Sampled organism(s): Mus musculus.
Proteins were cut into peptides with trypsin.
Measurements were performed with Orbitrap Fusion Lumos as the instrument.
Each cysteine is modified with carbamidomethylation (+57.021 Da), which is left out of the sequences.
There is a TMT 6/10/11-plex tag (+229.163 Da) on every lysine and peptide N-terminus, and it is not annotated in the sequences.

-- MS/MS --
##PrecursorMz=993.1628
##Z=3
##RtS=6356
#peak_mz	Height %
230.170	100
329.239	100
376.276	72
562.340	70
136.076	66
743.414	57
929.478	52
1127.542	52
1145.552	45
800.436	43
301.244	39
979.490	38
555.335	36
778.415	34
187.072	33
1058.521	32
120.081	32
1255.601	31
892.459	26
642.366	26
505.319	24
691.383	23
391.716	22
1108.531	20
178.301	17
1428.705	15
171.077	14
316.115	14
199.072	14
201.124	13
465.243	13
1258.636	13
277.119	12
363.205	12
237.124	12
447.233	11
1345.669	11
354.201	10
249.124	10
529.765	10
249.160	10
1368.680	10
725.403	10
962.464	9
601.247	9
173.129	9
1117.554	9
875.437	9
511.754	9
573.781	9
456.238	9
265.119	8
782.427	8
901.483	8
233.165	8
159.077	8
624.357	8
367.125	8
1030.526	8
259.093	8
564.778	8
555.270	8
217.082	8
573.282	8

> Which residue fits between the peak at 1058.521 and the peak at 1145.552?
The separation is 87.031, consistent with serine (S) at residue mass 87.032.

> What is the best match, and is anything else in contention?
{"VPESTGEESLSTYIFESNSEGEK": "99%"}

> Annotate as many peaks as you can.
230.17 (tag ion); 329.24 (b1+); 376.28 (y1+); 562.34 (y3+); 136.08 (Y immonium); 743.41 (b5+); 929.48 (b7+); 1127.54 (b9-H2O+); 1145.55 (b9+); 800.44 (b6+); 301.24 (a1+); 979.49 (y7+); 555.34 (b3+); 778.42 (y5+); 187.07 (GE internal); 1058.52 (b8+); 120.08 (F immonium); 1255.60 (y9+); 892.46 (y6+); 642.37 (b4+); 505.32 (y2+); 691.38 (y4+); 1108.53 (y8+); 1428.71 (b12-H2O+); 316.12 (GEE internal); 199.07 (ES-H2O internal); 201.12 (SL internal); 1258.64 (b10+); 277.12 (FE internal); 237.12 (TY-CO internal); 1345.67 (b11+); 249.12 (FE-CO internal); 1368.68 (y10+); 725.40 (b5-H2O+); 962.46 (y7-NH3+); 601.25 (PESTGE internal); 173.13 (SL-CO internal); 1117.55 (a9+); 875.44 (y6-NH3+); 265.12 (TY internal); 782.43 (b6-H2O+); 901.48 (a7+); 159.08 (TG internal); 624.36 (b4-H2O+); 1030.53 (a8+); 259.09 (EE internal); 217.08 (ES internal)